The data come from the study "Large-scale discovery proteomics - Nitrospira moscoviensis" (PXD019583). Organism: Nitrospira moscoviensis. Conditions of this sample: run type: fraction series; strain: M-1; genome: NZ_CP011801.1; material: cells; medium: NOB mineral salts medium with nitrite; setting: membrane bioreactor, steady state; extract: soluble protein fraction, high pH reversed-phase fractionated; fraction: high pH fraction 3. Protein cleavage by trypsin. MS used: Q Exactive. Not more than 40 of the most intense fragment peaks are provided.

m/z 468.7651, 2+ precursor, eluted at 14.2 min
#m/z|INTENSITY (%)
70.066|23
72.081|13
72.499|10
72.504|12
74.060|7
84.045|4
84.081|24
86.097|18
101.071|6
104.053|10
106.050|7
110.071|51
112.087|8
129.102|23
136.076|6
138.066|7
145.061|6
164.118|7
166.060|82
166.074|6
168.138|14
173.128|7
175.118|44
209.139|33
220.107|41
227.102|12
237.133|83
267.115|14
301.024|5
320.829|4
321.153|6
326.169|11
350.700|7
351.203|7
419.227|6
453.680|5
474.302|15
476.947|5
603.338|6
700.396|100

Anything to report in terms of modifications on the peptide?
No, none.

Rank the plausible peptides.
VHPEVLSR
Estimated confidence: near certain, 99%

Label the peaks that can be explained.
175.118 = y1, 474.302 = y4, 603.338 = y5, 700.396 = y6, 350.700 = y6 2+, 419.227 = y7 2+, 237.133 = b2, 209.139 = a2, 227.102 = PE internal, 326.169 = PEV internal, 70.066 = immonium P, 72.081 = immonium V, 84.045 = immonium E-H2O, 86.097 = immonium L/I, 110.071 = immonium H, 112.087 = immonium R-NH3

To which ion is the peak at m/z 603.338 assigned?
That peak, m/z 603.338, is y5: the last 5 residues (EVLSR), charge 1+.

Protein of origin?
uroporphyrinogen-III C-methyltransferase (cobA, A0A0K2GAM7), residues 75 to 82.